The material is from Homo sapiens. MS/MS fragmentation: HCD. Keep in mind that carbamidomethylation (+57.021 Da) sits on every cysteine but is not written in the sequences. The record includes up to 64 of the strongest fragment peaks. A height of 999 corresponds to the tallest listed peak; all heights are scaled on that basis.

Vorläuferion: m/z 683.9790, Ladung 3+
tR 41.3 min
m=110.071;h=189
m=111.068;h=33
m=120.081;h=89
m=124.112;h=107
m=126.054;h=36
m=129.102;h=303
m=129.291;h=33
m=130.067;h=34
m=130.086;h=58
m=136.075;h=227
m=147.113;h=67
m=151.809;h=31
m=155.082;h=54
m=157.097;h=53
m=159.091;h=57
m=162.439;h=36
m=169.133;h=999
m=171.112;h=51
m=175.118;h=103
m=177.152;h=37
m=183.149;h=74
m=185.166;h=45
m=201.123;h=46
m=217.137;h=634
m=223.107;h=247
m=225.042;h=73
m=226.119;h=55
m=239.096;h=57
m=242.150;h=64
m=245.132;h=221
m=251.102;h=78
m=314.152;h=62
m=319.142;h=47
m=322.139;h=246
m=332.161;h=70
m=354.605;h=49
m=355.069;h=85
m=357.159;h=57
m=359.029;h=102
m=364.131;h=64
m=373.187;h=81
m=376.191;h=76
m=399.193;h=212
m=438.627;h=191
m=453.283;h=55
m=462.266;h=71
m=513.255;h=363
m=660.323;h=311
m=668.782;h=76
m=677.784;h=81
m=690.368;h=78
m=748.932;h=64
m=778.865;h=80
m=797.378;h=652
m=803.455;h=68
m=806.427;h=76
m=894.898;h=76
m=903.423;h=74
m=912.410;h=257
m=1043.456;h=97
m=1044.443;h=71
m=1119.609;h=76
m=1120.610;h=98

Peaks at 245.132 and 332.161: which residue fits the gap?
The spacing comes out at 87.029. That corresponds to serine (S), residue mass 87.032.

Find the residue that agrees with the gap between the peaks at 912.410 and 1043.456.
The separation is 131.046, consistent with methionine (M) at residue mass 131.040.

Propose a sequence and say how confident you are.
IMSYALQAEMN[Deamidated]HFHSNR [0.99]

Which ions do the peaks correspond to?
110.071 Imm-H; 120.081 Imm-F; 136.075 Imm-Y; 175.118 y1; 217.137 a2; 223.107 int. SY-CO; 242.150 int. LQ; 245.132 b2; 251.102 int. SY; 314.152 b3-H2O; 322.139 int. SYA; 332.161 b3; 376.191 y3; 399.193 y6^2; 513.255 y4; 660.323 y5; 677.784 y11-NH3^2; 797.378 y6; 894.898 y15-NH3^2; 912.410 y7; 1043.456 y8